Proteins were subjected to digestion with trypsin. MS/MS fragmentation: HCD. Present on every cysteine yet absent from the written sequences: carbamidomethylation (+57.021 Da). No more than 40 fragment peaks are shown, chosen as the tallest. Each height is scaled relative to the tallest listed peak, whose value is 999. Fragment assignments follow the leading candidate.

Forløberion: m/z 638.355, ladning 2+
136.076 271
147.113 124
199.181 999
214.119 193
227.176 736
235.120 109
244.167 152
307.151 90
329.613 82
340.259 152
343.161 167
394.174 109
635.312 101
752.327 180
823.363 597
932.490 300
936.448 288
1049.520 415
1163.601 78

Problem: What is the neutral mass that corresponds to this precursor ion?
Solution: Applying (m/z − 1.00728) × 2 yields 1274.695 Da.

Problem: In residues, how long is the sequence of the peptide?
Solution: Length: 12 residues.

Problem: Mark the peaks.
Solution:
y1	147.11
a2	199.18
b2	227.18
b3	340.26
y3	394.17
y7	752.33
y8	823.36
y9	936.45
y10	1049.52

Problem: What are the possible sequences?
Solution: IILIADGSVSCK
ID confidence: 99%

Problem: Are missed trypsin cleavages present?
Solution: None.

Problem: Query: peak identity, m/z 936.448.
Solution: That peak, m/z 936.448, is y9: the last 9 residues (IADGSVSCK), charge 1+.

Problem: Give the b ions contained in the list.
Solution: b2 and b3.

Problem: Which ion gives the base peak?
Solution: m/z 199.181, ion a2, the first 2 residues (II), charge 1+, minus CO.